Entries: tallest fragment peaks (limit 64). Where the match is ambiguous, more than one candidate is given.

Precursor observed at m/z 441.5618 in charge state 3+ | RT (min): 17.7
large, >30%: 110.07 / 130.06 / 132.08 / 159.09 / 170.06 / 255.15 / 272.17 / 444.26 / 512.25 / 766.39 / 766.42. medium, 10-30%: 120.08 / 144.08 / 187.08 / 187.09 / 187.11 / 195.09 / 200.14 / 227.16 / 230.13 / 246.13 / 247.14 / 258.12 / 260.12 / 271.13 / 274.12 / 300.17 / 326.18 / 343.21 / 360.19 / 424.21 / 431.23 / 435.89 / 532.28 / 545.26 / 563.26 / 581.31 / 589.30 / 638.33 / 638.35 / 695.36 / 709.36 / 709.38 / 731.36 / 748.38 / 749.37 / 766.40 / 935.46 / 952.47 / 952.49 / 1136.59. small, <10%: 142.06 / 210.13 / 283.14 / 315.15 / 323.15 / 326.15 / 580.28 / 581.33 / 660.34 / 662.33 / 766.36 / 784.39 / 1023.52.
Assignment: WIAWGAGHTRPA, near certain
Mods: none | Chemical formula: C62H87N19O14 | Error: -3.3 ppm | Bond coverage: 9 of 11 | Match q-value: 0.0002
Fragment matches: [(766.39, "y8"), (159.09, "imm. W"), (272.17, "a2"), (512.25, "y10(2+)"), (444.26, "y4"), (110.07, "imm. H"), (638.33, "y6"), (952.47, "y9"), (187.11, "y2"), (1136.59, "b10"), (935.46, "y9-NH3"), (326.18, "y3-NH3"), (435.89, "prec-NH3(3+)"), (300.17, "b2"), (581.31, "y5"), (748.38, "y8-H2O"), (195.09, "internal GH"), (709.38, "y7"), (343.21, "y3"), (749.37, "y8-NH3"), (1023.52, "y10")]

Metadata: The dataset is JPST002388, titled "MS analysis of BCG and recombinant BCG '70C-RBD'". Sample conditions: organism: Mycobacterium bovis BCG; medium: Sauton medium; extract: SDS-PAGE gel band, in-gel trypsin digest. Digest: trypsin. What were the spectra measured on? TripleTOF 5600.